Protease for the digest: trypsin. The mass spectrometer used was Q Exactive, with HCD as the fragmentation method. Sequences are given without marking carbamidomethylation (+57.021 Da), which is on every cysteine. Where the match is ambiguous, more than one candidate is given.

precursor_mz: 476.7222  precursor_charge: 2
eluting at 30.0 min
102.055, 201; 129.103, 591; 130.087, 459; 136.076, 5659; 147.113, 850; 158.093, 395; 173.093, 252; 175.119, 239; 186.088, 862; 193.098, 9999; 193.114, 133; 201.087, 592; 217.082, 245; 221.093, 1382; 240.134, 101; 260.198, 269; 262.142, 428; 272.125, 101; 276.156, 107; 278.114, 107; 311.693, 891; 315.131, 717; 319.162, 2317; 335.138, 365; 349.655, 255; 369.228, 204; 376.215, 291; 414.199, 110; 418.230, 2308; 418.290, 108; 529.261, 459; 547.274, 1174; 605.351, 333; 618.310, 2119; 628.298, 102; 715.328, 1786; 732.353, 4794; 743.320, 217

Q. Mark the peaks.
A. 147.11 [y(1) +K], 262.14 [y(2) +D], 319.16 [y(3) +G], 418.23 [y(4) +V], 547.27 [y(5) +E], 618.31 [y(6) +A], 732.35 [y(7) +N], 221.09 [b(2) +GY], 335.14 [b(3) +N], 129.10 [y(1)-H2O], 130.09 [y(1)-NH3], 529.26 [y(5)-H2O], 715.33 [y(7)-NH3], 193.10 [a(2)], 158.09 [internal NA-CO], 173.09 [internal AE-CO], 186.09 [internal NA], 201.09 [internal AE], 272.13 [internal VGD], 278.11 [internal YN], 315.13 [internal NAE], 414.20 [internal NAEV], 102.06 [imm. E], 136.08 [imm. Y]

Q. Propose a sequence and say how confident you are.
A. GYNAEVGDK
Confidence: very high